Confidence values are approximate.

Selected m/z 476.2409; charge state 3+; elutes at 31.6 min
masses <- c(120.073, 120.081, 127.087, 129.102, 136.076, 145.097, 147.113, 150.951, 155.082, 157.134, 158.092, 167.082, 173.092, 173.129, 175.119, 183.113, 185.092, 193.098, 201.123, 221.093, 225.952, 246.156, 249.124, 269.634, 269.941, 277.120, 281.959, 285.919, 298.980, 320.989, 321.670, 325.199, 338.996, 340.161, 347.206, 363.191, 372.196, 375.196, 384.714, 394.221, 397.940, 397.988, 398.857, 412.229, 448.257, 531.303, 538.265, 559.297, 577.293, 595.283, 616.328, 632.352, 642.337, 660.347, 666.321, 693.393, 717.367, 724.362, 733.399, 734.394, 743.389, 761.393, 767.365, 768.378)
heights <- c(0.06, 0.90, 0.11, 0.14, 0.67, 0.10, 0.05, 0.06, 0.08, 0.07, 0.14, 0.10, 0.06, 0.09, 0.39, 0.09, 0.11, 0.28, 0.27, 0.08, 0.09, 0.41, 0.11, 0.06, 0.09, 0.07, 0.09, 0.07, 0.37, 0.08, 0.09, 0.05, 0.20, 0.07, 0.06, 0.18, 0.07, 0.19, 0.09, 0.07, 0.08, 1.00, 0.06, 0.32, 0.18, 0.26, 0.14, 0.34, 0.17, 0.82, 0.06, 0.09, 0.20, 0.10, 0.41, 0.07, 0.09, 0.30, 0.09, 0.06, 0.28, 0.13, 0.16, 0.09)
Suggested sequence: RPASFTTAGYEAR
Est. probability: 0.99
Modifications: none
Calculated monoisotopic mass: 1425.7001 Da
Error: +0.6 ppm
Bonds covered: 10 of 12
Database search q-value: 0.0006
Neutral mass: 1425.701 Da
Fragment annotation: {"120.081": "Imm-F", "595.283": "y5", "136.076": "Imm-Y", "666.321": "y6", "246.156": "y2", "175.119": "y1", "559.297": "b5", "412.229": "b4", "193.098": "internal-GY-CO", "743.389": "b7-H2O", "531.303": "a5", "642.337": "b6-H2O", "375.196": "y3", "767.365": "y7", "538.265": "y4", "158.092": "y1-NH3", "761.393": "b7", "249.124": "internal-FT", "145.097": "internal-TA-CO", "660.347": "b6", "632.352": "a6", "733.399": "a7", "321.670": "b6-H2O++", "155.082": "internal-TA-H2O", "221.093": "internal-GY", "372.196": "b7-H2O++", "394.221": "b4-H2O", "269.634": "y4++", "173.092": "internal-TA", "325.199": "b3"}

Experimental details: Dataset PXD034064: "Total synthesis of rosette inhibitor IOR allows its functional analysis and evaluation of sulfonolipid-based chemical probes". Enzymatic digestion was performed using trypsin.